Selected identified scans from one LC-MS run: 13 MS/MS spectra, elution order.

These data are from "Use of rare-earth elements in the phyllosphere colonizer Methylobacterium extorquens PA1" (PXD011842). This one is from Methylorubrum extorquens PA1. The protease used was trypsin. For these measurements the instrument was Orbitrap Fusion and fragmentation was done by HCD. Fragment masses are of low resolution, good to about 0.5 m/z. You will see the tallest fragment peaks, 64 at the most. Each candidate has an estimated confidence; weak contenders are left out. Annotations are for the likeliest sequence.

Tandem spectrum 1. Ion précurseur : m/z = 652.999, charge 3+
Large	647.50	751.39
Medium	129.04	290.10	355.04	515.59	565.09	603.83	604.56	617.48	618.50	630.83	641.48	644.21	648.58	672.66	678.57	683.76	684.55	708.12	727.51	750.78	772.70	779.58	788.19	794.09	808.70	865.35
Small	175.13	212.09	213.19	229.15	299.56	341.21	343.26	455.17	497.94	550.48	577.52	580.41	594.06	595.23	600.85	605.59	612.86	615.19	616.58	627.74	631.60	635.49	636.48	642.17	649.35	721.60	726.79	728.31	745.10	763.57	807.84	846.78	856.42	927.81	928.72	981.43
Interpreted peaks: 175.13 (y1) | 727.51 (y6) | 672.66 (y12^2) | 708.12 (y13^2) | 772.70 (y14^2) | 865.35 (y16^2) | 580.41 (y5-18) | 212.09 (b2-17) | 229.15 (b2 or y2-17) | 343.26 (y3 or b3) | 515.59 (y9^2 or y14^3) | 565.09 (y10^2 or b11^2) | 728.31 (y6 iso1)
Peptide matches:
#1 NNNAEASKVSNTEVRPAR (near certain)
Elemental formula: C78H133N29O30
Share of listed intensity explained: 23%
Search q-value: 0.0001
Order not fixed by the main ion series: N3-A4, S7-T12, E13-A17

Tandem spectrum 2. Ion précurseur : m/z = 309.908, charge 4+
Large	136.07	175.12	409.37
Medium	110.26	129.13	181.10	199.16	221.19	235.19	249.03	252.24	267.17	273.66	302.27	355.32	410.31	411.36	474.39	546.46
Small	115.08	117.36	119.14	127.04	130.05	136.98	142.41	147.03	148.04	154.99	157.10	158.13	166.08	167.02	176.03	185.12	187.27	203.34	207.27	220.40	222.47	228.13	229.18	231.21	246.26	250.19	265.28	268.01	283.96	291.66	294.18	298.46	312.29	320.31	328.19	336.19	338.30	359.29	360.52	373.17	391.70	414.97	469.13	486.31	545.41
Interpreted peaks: 175.12 (y1) | 312.29 (y2) | 409.37 (y3) | 546.46 (y4) | 338.30 (y5^2) | 414.97 (b7^2) | 294.18 (y2-18) | 110.26 (immonium H) | 136.07 (immonium Y) | 410.31 (y3 iso1)
Peptide matches:
#1 IIYGDEHPHR (very likely)
Elemental formula: C55H81N17O16
Share of listed intensity explained: 35%
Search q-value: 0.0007
Order not fixed by the main ion series: I1-D5

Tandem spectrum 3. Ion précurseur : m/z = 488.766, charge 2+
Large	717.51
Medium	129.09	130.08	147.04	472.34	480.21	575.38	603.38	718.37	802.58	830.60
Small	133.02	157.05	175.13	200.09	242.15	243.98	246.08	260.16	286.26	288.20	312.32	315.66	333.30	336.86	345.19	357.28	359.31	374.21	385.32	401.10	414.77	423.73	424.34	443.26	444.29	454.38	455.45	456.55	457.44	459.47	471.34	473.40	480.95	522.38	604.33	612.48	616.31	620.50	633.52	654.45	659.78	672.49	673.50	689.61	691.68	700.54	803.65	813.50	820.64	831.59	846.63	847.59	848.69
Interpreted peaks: 147.04 (y1) | 260.16 (y2) | 374.21 (y3) | 820.64 (y7) | 286.26 (b2) | 385.32 (b3) | 472.34 (b4) | 603.38 (b5) | 717.51 (b6) | 830.60 (b7) | 454.38 (b4-18) | 700.54 (b6-17) | 813.50 (b7-17) | 129.09 (a1 or y1-18) | 575.38 (y5-17 or a5) | 480.21 (precursor-18^2) | 473.40 (b4 iso1) | 604.33 (b5 iso1) | 718.37 (b6 iso1) | 831.59 (b7 iso1)
Peptide matches:
#1 REVSMNIK (near certain)
Elemental formula: C40H73N13O13S
Share of listed intensity explained: 60%
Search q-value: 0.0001
Species: Methylorubrum extorquens
Order not fixed by the main ion series: none

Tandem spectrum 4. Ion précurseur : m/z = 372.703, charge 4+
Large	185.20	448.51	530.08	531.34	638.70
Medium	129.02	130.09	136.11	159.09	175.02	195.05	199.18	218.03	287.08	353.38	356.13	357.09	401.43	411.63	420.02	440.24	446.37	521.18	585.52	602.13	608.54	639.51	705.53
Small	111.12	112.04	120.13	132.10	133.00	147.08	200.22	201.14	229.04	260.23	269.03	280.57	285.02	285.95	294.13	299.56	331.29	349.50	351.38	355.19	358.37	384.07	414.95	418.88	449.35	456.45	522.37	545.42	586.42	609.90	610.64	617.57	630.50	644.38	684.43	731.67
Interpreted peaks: 175.02 (y1) | 331.29 (y2) | 351.38 (y6^2) | 448.51 (y8^2) | 530.08 (y9^2) | 609.90 (y10^2) | 638.70 (y11^2) | 185.20 (a2) | 136.11 (immonium Y)
Peptide matches:
#1 VLGC(cam)YGHVSALRR (near certain)
Elemental formula: C64H106N22O17S
Share of listed intensity explained: 31%
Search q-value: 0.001
Species: Methylorubrum extorquens
Order not fixed by the main ion series: V1-L2, G6-H7, V8-L11

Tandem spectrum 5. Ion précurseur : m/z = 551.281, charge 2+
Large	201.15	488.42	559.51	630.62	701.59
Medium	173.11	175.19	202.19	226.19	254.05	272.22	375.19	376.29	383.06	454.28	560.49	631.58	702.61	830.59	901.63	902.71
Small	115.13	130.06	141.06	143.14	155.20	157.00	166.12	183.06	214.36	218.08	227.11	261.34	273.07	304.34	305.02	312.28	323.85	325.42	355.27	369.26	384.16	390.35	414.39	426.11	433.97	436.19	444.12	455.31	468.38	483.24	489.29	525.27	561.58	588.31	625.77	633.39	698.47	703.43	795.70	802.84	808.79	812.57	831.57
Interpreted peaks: 175.19 (y1) | 304.34 (y2) | 375.19 (y3) | 488.42 (y4) | 559.51 (y5) | 630.62 (y6) | 701.59 (y7) | 830.59 (y8) | 901.63 (y9) | 201.15 (b2) | 272.22 (b3) | 812.57 (y8-18) | 183.06 (b2-18) | 254.05 (b3-18) | 454.28 (b5-18) | 525.27 (b6-18) | 173.11 (a2) | 455.31 (b5-18 iso1) | 489.29 (y4 iso1) | 560.49 (y5 iso1) | 631.58 (y6 iso1) | 702.61 (y7 iso1) | 831.57 (y8 iso1)
Peptide matches:
#1 EAAEAAALAER (near certain)
Elemental formula: C45H76N14O18
Share of listed intensity explained: 67%
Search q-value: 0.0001
Species: Methylorubrum extorquens
Order not fixed by the main ion series: E1-A2

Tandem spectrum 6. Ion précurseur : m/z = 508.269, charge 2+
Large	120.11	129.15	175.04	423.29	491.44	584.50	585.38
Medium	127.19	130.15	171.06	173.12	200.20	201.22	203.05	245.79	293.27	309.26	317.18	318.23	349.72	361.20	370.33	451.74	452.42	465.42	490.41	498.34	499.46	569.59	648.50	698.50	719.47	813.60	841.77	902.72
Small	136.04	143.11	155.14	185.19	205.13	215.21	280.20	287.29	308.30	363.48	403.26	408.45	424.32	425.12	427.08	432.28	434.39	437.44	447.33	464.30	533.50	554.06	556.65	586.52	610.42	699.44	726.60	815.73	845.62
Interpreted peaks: 175.04 (y1) | 361.20 (y3) | 498.34 (y4) | 585.38 (y5) | 293.27 (y5^2) | 698.50 (y6) | 349.72 (y6^2) | 845.62 (y7) | 423.29 (y7^2) | 451.74 (y8^2) | 171.06 (b2) | 318.23 (b3) | 726.60 (b7) | 143.11 (a2) | 120.11 (immonium F) | 586.52 (y5 iso1) | 699.44 (y6 iso1)
Peptide matches:
#1 IGFLSHADR (near certain)
Elemental formula: C45H70N14O13
Share of listed intensity explained: 40%
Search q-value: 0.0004
Order not fixed by the main ion series: none

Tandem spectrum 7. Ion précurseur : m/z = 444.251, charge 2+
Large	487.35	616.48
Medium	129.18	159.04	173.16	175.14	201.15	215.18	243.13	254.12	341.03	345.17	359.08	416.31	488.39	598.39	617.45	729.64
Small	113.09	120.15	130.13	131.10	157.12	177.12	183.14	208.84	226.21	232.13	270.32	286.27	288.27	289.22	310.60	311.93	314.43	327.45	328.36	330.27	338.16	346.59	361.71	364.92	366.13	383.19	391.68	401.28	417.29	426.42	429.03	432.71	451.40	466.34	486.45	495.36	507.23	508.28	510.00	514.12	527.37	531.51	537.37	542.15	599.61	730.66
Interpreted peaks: 175.14 (y1) | 288.27 (y2) | 345.17 (y3) | 416.31 (y4) | 487.35 (y5) | 616.48 (y6) | 729.64 (y7) | 159.04 (b2) | 401.28 (b4) | 157.12 (y1-18) | 270.32 (y2-18) | 598.39 (y6-18) | 254.12 (b3-18) | 383.19 (b4-18) | 488.39 (y5 iso1) | 617.45 (y6 iso1) | 730.66 (y7 iso1)
Peptide matches:
#1 ASLEAAGLR (near certain)
Elemental formula: C37H66N12O13
Share of listed intensity explained: 46%
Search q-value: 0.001
Order not fixed by the main ion series: A1-S2

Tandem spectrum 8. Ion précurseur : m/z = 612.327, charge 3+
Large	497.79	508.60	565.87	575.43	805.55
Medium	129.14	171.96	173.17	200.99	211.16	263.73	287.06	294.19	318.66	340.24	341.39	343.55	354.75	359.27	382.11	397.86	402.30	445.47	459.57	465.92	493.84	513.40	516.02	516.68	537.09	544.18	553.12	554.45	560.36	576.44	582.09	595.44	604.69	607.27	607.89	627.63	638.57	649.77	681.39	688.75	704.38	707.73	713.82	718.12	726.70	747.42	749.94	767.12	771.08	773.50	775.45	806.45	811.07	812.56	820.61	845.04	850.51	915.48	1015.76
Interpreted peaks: 359.27 (y3) | 575.43 (y5) | 704.38 (y6) | 805.55 (y7) | 1015.76 (y9) | 508.60 (y9^2) | 402.30 (b4) | 318.66 (b6^2) | 820.61 (b8) | 459.57 (b9^2) | 516.02 (b10^2) | 554.45 (b16^3) | 576.44 (y5 iso1) | 806.45 (y7 iso1)
Peptide matches:
#1 SKADHPALPITESEIAR (near certain)
Elemental formula: C79H131N23O27
Share of listed intensity explained: 29%
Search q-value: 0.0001
Order not fixed by the main ion series: S1-D4, H5-P6, A7-L8, S13-E14, I15-A16

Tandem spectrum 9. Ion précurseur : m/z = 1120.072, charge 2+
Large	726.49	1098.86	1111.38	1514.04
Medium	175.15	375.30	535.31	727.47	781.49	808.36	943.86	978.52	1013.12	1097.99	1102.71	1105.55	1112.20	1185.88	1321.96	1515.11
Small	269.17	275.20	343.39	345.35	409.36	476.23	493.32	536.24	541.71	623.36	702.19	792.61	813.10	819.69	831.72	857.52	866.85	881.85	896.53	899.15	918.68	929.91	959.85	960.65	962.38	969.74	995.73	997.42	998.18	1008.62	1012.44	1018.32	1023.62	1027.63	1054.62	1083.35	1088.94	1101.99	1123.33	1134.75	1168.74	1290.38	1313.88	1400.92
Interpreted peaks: 175.15 (y1) | 375.30 (y3) | 918.68 (y9) | 1088.94 (y11) | 1185.88 (y12) | 1313.88 (y13) | 1400.92 (y14) | 1514.04 (y15) | 943.86 (y18^2) | 726.49 (b6) | 1054.62 (b9) | 1321.96 (b12) | 1168.74 (y12-17) | 493.32 (b4-17) | 1134.75 (b10-17) | 1111.38 (precursor-18^2) | 727.47 (b6 iso1) | 1515.11 (y15 iso1)
Peptide matches:
#1 (pyro)-QIERTDLSQPAVGSAQAESIR (very likely)
Elemental formula: C93H155N29O35
Share of listed intensity explained: 43%
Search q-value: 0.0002
Order not fixed by the main ion series: Q1-E3, R4-D6, A11-V12, G13-E18, S19-I20

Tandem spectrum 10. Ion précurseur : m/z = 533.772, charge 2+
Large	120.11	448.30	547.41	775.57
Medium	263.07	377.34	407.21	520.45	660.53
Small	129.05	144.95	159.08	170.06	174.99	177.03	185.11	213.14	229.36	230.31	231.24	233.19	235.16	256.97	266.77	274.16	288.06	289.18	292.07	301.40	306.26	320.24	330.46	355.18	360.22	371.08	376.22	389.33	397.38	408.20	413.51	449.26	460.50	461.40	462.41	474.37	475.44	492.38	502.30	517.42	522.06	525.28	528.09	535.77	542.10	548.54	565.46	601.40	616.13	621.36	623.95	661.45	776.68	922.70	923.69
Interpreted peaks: 174.99 (y1) | 306.26 (y2) | 377.34 (y3) | 448.30 (y4) | 547.41 (y5) | 660.53 (y6) | 775.57 (y7) | 922.70 (y8) | 144.95 (b2) | 407.21 (b4) | 520.45 (b5) | 289.18 (y2-17) | 360.22 (y3-17) | 389.33 (b4-18) | 502.30 (b5-18) | 601.40 (b6-18) | 492.38 (a5) | 120.11 (immonium F) | 408.20 (b4 iso1) | 449.26 (y4 iso1) | 548.54 (y5 iso1) | 661.45 (y6 iso1) | 776.68 (y7 iso1)
Peptide matches:
#1 SGFDLVAAMR (near certain)
Elemental formula: C46H75N13O14S
Share of listed intensity explained: 72%
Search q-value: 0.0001
Order not fixed by the main ion series: S1-G2

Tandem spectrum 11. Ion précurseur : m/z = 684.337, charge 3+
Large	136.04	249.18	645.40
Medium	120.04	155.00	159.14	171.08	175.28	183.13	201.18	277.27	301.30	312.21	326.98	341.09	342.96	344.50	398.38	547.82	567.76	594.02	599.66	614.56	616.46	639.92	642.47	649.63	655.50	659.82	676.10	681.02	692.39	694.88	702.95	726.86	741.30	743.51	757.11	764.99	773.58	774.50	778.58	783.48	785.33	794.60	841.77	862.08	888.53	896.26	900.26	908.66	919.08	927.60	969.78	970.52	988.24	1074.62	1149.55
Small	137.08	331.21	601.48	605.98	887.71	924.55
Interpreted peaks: 175.28 (y1) | 312.21 (y2) | 601.48 (y10^2) | 773.58 (y13^2) | 969.78 (y17^2) | 277.27 (b2) | 692.39 (b6) | 249.18 (a2) | 887.71 (y7 or y16^2) | 136.04 (immonium Y) | 159.14 (immonium W)
Peptide matches:
#1 IYGTAWASQADLDAYLHR (near certain)
Elemental formula: C93H135N25O28
Share of listed intensity explained: 24%
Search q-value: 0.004
Species: Methylorubrum extorquens
Order not fixed by the main ion series: G3-A5, A7-S8, Q9-L16

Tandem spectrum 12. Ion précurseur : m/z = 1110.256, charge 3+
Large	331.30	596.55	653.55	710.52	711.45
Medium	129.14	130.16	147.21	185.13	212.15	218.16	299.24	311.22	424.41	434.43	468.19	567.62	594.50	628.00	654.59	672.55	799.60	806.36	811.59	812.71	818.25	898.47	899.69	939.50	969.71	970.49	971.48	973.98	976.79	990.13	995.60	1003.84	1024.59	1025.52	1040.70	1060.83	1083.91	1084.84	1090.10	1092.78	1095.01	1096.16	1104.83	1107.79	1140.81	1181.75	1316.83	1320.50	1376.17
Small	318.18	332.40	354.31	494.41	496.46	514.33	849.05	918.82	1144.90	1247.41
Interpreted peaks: 147.21 (y1) | 218.16 (y2) | 331.30 (y3) | 596.55 (y6) | 653.55 (y7) | 710.52 (y8) | 811.59 (y9) | 898.47 (y10) | 969.71 (y11) | 1040.70 (y12) | 1024.59 (b10) | 1003.84 (b20^2) | 129.14 (y1-18) | 212.15 (b2-18) | 654.59 (y7 iso1)
Peptide matches:
#1 KTAPMPELGVPSESEAAPNVLAVAASTGGPPALAK (near certain)
Elemental formula: C146H242N38O48S
Share of listed intensity explained: 39%
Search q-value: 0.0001
Species: Methylorubrum extorquens
Order not fixed by the main ion series: K1-V10, P11-V20, L21-V23, P30-A32

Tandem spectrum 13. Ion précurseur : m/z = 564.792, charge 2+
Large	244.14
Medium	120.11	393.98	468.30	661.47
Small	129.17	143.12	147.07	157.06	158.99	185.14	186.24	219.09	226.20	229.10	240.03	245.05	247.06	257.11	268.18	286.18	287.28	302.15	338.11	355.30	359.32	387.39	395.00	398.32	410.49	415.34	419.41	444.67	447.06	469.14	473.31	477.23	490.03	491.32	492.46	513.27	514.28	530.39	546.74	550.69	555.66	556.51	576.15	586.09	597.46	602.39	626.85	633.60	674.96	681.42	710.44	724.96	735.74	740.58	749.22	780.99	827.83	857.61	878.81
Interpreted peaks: 147.07 (y1) | 244.14 (y2) | 359.32 (y3) | 473.31 (y4) | 530.39 (y5) | 491.32 (y10^2) | 219.09 (b2) | 415.34 (b4) | 129.17 (y1-18) | 226.20 (y2-18) | 513.27 (y5-17) | 120.11 (a1)
Peptide matches:
#1 M(ox)AVPIAGNDPK (near certain)
Elemental formula: C48H81N13O16S
Share of listed intensity explained: 35%
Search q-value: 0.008
Order not fixed by the main ion series: V3-P4, I5-A6